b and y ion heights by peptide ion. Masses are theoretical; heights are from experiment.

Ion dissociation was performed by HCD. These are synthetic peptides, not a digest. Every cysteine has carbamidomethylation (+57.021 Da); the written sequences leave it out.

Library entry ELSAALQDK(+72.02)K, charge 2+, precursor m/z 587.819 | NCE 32
147.113	30	y1
243.134	45	b2
330.166	9	b3
347.229	58	y2
352.203	7	y5^2
387.721	2	y6^2
401.203	4	b4
423.240	1	y7^2
462.256	50	y3
466.756	1	y8^2
472.240	7	b5
585.324	1	b6
590.314	54	y4
703.398	84	y5
713.383	1	b7
774.436	67	y6
828.410	1	b8
845.473	25	y7
932.505	100	y8

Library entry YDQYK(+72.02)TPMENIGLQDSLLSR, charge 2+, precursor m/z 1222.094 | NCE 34
175.119	26	y1
262.151	15	y2
279.098	18	b2
375.235	14	y3
407.156	68	b3
488.319	5	y4
570.219	16	b4
575.351	80	y5
690.378	9	y6
770.336	5	b5
818.437	14	y7
871.383	4	b6
931.521	10	y8
988.542	51	y9
1101.626	11	y10
1215.669	27	y11
1344.712	14	y12
1475.752	7	y13
1572.805	100	y14
1673.853	15	y15

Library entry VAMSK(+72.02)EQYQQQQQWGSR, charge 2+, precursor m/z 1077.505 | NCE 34
171.113	22	b2
175.119	28	y1
319.172	63	y3
505.252	89	y4
633.310	35	y5
761.354	50	b12^2
761.369	50	y6
889.427	41	y7
1009.466	15	b8
1017.486	74	y8
1145.545	71	y9
1308.608	100	y10
1436.667	44	y11
1565.709	40	y12

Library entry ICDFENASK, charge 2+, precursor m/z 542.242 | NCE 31
147.113	16	y1
234.145	17	y2
274.122	34	b2
274.637	3	y5^2
305.182	10	y3
348.172	6	y6^2
389.149	14	b3
419.225	44	y4
485.700	19	y8^2
536.217	6	b4
548.267	30	y5
665.260	4	b5
695.336	56	y6
779.303	1	b6
810.363	83	y7
850.340	1	b7
937.372	3	b8
970.393	100	y8

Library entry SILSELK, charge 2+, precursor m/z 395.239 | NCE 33
147.113	41	y1
201.123	52	b2
260.197	79	y2
389.239	11	y3
476.271	54	y4
589.356	100	y5
702.440	1	y6

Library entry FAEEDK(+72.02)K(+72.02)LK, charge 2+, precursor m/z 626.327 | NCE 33
147.113	18	y1
219.113	61	b2
260.197	15	y2
348.155	8	b3
388.232	1	y5^2
460.313	30	y3
477.198	2	b4
517.274	2	y7^2
552.793	2	y8^2
592.225	1	b5
660.429	27	y4
775.456	40	y5
792.341	1	b6
904.499	59	y6
1033.541	100	y7
1104.578	54	y8

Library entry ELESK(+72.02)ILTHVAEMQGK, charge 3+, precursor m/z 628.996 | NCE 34
147.113	38	y1
204.134	44	y2
243.134	38	b2
332.193	100	y3
450.224	66	y8^2
463.233	24	y4
500.748	34	y9^2
557.290	32	y10^2
592.276	23	y5
613.832	50	y11^2
663.313	83	y6
713.890	10	y12^2
757.406	56	y13^2
762.381	67	y7
821.927	27	y14^2
878.469	16	y15^2
899.440	41	y8
1000.488	60	y9
1113.572	36	y10
1226.656	14	y11